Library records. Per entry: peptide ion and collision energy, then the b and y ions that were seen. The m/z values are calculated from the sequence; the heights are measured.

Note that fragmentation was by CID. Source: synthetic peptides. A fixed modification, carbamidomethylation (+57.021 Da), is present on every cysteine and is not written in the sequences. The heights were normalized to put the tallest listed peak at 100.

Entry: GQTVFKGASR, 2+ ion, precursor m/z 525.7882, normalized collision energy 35
> [175.119,18] "y1"
> [186.087,12] "b2"
> [262.151,7] "y2"
> [287.135,14] "b3"
> [331.187,3] "b6^2"
> [333.188,13] "y3"
> [333.190,13] "y6^2"
> [359.698,53] "b7^2"
> [382.724,17] "y7^2"
> [386.203,10] "b4"
> [390.210,59] "y4"
> [395.216,7] "b8^2"
> [433.248,70] "y8^2"
> [438.732,13] "b9^2"
> [497.277,60] "y9^2"
> [518.305,63] "y5"
> [533.272,4] "b5"
> [661.367,9] "b6"
> [665.373,100] "y6"
> [718.388,5] "b7"
> [764.441,39] "y7"
> [789.425,10] "b8"
> [865.489,43] "y8"
> [876.457,20] "b9"

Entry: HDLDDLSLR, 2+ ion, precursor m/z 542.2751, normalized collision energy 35
> [175.119,4] "y1"
> [241.106,1] "b4^2"
> [253.093,52] "b2"
> [288.203,2] "y2"
> [302.177,1] "y5^2"
> [355.161,1] "b6^2"
> [359.690,1] "y6^2"
> [366.177,7] "b3"
> [375.235,7] "y3"
> [398.677,1] "b7^2"
> [416.232,1] "y7^2"
> [455.219,1] "b8^2"
> [481.204,18] "b4"
> [488.319,63] "y4"
> [596.231,42] "b5"
> [603.346,31] "y5"
> [709.315,4] "b6"
> [718.373,34] "y6"
> [796.347,3] "b7"
> [831.457,100] "y7"
> [909.431,4] "b8"
> [946.484,76] "y8"

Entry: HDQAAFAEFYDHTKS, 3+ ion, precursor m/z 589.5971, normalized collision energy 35
> [191.079,2] "b3^2"
> [226.598,1] "b4^2"
> [234.145,6] "y2"
> [236.629,7] "y4^2"
> [253.093,15] "b2"
> [262.117,3] "b5^2"
> [294.143,1] "y5^2"
> [335.193,22] "y3"
> [335.651,22] "b6^2"
> [371.169,24] "b7^2"
> [375.674,10] "y6^2"
> [381.152,4] "b3"
> [435.691,16] "b8^2"
> [449.209,27] "y7^2"
> [452.189,17] "b4"
> [472.251,18] "y4"
> [509.225,9] "b9^2"
> [513.730,18] "y8^2"
> [523.226,86] "b5"
> [549.249,15] "y9^2"
> [590.757,1] "b10^2"
> [622.783,9] "y10^2"
> [648.270,1] "b11^2"
> [658.301,4] "y11^2"
> [670.294,100] "b6"
> [693.820,5] "y12^2"
> [716.799,39] "b12^2"
> [741.331,62] "b7"
> [750.342,68] "y6"
> [757.849,22] "y13^2"
> [767.323,47] "b13^2"
> [815.363,34] "y14^2"
> [831.371,37] "b14^2"
> [870.374,98] "b8"
> [897.410,50] "y7"
> [1017.442,17] "b9"
> [1026.453,21] "y8"
> [1097.490,9] "y9"
> [1180.506,2] "b10"
> [1244.558,2] "y10"
> [1295.533,7] "b11"
> [1315.595,1] "y11"
> [1386.632,1] "y12"
> [1432.592,1] "b12"